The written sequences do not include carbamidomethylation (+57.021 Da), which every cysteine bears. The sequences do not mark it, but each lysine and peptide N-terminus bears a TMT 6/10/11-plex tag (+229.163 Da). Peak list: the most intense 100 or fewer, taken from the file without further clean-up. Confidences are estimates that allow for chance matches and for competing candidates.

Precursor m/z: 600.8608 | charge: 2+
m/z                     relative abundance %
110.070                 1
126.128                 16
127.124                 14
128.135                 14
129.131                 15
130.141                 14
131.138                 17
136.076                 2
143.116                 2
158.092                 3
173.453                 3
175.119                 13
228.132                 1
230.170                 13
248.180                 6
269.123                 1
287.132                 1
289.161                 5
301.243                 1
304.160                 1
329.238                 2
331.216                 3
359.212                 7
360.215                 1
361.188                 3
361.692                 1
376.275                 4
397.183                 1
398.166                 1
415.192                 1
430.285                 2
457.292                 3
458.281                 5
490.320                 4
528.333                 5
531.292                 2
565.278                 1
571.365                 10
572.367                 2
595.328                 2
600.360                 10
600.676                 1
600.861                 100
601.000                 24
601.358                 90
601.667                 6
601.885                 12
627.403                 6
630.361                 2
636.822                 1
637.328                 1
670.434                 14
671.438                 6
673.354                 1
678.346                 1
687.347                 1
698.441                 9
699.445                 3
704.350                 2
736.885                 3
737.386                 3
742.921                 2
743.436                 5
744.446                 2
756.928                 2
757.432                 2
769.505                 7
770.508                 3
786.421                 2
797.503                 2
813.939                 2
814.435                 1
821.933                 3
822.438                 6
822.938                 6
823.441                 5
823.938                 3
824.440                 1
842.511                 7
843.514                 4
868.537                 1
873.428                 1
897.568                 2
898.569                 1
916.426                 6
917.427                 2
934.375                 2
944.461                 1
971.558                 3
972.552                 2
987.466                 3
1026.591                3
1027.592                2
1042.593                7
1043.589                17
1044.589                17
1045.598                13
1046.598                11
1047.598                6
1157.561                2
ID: EVLVVQER
Estimated confidence: very strong
Modifications: only the fixed ones
Calculated mass: 1199.7077 Da
Share of listed intensity explained: 60%
Cleavages seen: 7 of 7
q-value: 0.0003
Fragment ions:
126.128: tag reporter
127.124: tag reporter
128.135: tag reporter
129.131: tag reporter
130.141: tag reporter
131.138: tag reporter
158.092: y1-NH3
175.119: y1
230.170: cleaved tag
287.132: y2-NH3
304.160: y2
331.216: a1
359.212: b1
360.215: b1 M+1
415.192: y3-NH3
430.285: a2
458.281: b2
531.292: y4
571.365: b3
572.367: b3 M+1
600.861: precursor^2
601.358: precursor^2 M+1
630.361: y5
670.434: b4
671.438: b4 M+1
743.436: y6
744.446: y6 M+1
769.505: b5
770.508: b5 M+1
842.511: y7
843.514: y7 M+1
897.568: b6
898.569: b6 M+1
1026.591: b7
1027.592: b7 M+1
Likely co-fragmented peptide: VQAVAVAPDRFENR (3+, m/z 601.00): y2 289.161, b3 528.333, b4 627.403, b5 698.441, b6 797.503

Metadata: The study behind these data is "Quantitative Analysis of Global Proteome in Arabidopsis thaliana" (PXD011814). Sample origin: Arabidopsis thaliana. Protease: trypsin. Fragmentation was carried out by HCD, with Q Exactive as the instrument.